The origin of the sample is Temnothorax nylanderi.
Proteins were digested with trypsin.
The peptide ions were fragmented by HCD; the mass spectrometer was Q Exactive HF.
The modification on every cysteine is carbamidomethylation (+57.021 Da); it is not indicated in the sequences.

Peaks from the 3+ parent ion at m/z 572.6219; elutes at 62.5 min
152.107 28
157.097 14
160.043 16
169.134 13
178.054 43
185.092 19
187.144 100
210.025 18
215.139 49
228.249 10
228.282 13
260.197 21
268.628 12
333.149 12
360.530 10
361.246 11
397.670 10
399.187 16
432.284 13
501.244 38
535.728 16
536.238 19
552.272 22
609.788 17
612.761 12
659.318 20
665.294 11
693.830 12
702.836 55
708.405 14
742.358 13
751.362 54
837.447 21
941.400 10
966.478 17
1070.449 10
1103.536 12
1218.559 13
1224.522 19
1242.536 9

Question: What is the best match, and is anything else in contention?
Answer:
- LTPSVDHEEFEATIK (99%)

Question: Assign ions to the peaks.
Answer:
y2+ +IK: 260.20
y3+ +T: 361.25
y4+ +A: 432.28
y7+ +EFE: 837.45
y8+ +E: 966.48
y9+ +H: 1103.54
y9++: 552.27
y10+ +D: 1218.56
y10++: 609.79
y11++ +V: 659.32
y12++ +S: 702.84
y13++ +P: 751.36
y13+++: 501.24
b2+ +LT: 215.14
y12-H2O++: 693.83
y13-H2O++: 742.36
a2+: 187.14
PS-CO internal: 157.10
PS internal: 185.09
PSVD internal: 399.19
PSVDHE internal: 665.29